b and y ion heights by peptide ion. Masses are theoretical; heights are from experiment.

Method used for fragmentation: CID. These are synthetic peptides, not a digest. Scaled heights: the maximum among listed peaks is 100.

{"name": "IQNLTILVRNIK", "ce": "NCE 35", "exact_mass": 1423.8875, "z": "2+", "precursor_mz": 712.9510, "masses": [242.150,260.197,356.193,374.240,469.277,526.335,530.341,535.358,570.325,583.356,592.380,629.409,639.898,656.409,683.409,742.493,855.577,895.561,956.625,1051.662,1069.709,1165.705,1183.752,1278.789,1311.811], "heights": [25.59,2.33,60.45,9.30,23.25,6.98,58.15,16.28,4.65,30.22,60.45,39.53,100.00,53.47,13.95,65.14,41.87,9.30,90.67,13.95,16.28,20.94,53.47,30.22,2.33], "label": ["b2","y2","b3","y3","b4","b9++","y4","y9++","b5","b10++","y10++","y5","b11++","y11++","b6","y6","y7","b8","y8","b9","y9","b10","y10","b11","y11"]}

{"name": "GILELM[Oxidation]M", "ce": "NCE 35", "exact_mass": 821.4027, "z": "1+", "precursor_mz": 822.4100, "masses": [284.197,297.094,410.178,413.239,526.324,539.220,652.304,673.359,765.388], "heights": [5.00,14.00,34.01,17.00,47.00,11.00,37.99,100.00,1.00], "label": ["b3","y2","y3","b4","b5","y4","y5","b6","y6"]}

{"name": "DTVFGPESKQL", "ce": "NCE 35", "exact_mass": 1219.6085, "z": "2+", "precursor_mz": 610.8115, "masses": [217.082,260.160,316.150,351.195,388.255,453.240,463.219,475.287,481.235,502.774,520.240,545.264,553.298,701.383,746.336,758.404,833.368,905.473,961.463,1004.541,1089.521], "heights": [6.00,8.00,29.00,1.00,9.00,9.00,37.01,15.00,9.00,32.01,22.00,100.00,6.00,41.99,14.00,91.02,12.00,70.02,37.99,8.00,30.00], "label": ["b2","y2","b3","y6++","y3","y8++","b4","y4","b9++","y9++","b5","b10++","y10++","y6","b7","y7","b8","y8","b9","y9","b10"]}

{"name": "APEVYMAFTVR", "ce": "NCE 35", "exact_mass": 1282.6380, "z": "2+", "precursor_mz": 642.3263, "masses": [274.187,298.140,375.235,397.208,444.226,522.303,558.281,560.271,593.341,606.808,691.312,724.381,762.349,887.444,909.417,986.513,1010.465,1109.534,1115.555], "heights": [3.00,15.00,13.00,18.01,1.00,30.00,2.00,15.00,36.01,36.01,13.00,52.00,13.00,100.00,7.00,28.00,2.00,1.00,17.00], "label": ["y2","b3","y3","b4","y7++","y4","y9++","b5","y5","y10++","b6","y6","b7","y7","b8","y8","b9","b10","y9"]}

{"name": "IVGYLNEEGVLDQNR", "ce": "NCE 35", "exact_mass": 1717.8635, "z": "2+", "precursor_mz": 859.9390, "masses": [270.181,289.162,401.214,417.220,433.245,465.736,530.257,532.247,546.329,587.278,643.820,645.331,660.372,725.352,744.400,753.863,789.414,801.421,803.397,918.457,930.464,975.478,1059.506,1074.547,1173.549,1187.631,1286.634,1302.658,1430.716,1449.697,1506.718,1544.759], "heights": [3.00,8.00,4.00,22.00,16.00,1.00,5.00,60.99,13.00,6.00,22.00,100.00,12.00,18.99,49.00,93.02,28.00,75.00,28.00,30.00,49.00,15.00,28.00,46.00,66.99,37.01,39.99,21.00,7.00,7.00,17.00,11.00], "label": ["b3","y2","y7++","y3","b4","y8++","y9++","y4","b5","y10++","y11++","y5","b6","y12++","y6","y13++","b7","y7","y14++","b8","y8","b9","y9","b10","y10","b11","y11","b12","b13","y12","y13","b14"]}

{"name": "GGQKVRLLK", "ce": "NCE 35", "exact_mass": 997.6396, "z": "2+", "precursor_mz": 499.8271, "masses": [147.113,235.640,243.109,260.197,313.690,370.232,371.204,373.281,378.776,426.774,442.806,470.272,471.316,529.382,626.373,628.450,739.457,756.545,852.541], "heights": [4.25,4.25,12.77,6.38,10.64,27.66,17.02,10.64,17.02,85.11,36.18,38.31,55.32,36.18,27.66,85.11,27.66,38.31,100.00], "label": ["y1","b5++","b3","y2","b6++","b7++","b4","y3","y6++","b8++","y7++","b5","y8++","y4","b6","y5","b7","y6","b8"]}

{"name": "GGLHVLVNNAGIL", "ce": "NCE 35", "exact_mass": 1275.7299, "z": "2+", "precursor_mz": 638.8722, "masses": [245.186,464.262,487.287,488.272,516.783,525.309,573.325,577.346,581.851,601.330,610.362,676.414,700.399,790.457,813.483,904.500,975.537,1032.558,1145.643], "heights": [1.00,1.00,2.00,2.00,20.00,1.00,100.00,4.00,2.00,7.00,6.00,8.00,2.00,3.00,1.00,3.00,6.00,16.00,1.00], "label": ["y2","b5","y5","b10++","b11++","y10++","b12++","b6","y11++","y6","y12++","b7","y7","b8","y8","b9","b10","b11","b12"]}

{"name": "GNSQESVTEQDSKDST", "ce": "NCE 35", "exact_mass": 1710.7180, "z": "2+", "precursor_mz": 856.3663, "masses": [259.104,387.162,450.219,516.205,537.251,603.237,652.278,695.808,702.305,727.318,753.321,770.834,780.337,796.837,803.353,909.380,932.396,1010.427,1060.454,1109.496,1175.481,1196.528,1262.513,1325.570,1390.608,1453.629,1505.635], "heights": [1.28,2.56,8.97,10.25,19.23,2.56,29.49,1.28,21.79,7.69,65.38,28.20,42.31,58.98,8.97,33.33,11.54,100.00,14.10,15.38,21.79,39.75,8.97,15.38,15.38,1.28,5.13], "label": ["b3","b4","y4","b5","y5","b6","y6","b13++","b7","y13++","b14++","y14++","y7","b15++","b8","y8","b9","y9","b10","y10","b11","y11","b12","y12","b13","y13","b14"]}

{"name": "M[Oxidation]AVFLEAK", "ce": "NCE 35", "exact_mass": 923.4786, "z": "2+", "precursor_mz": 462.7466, "masses": [147.113,218.150,219.080,318.148,347.193,465.217,578.301,607.345,706.413,707.343,777.451,778.380], "heights": [2.00,34.01,33.01,56.01,14.00,1.00,5.00,100.00,66.02,35.01,10.00,6.00], "label": ["y1","y2","b2","b3","y3","b4","b5","y5","y6","b6","y7","b7"]}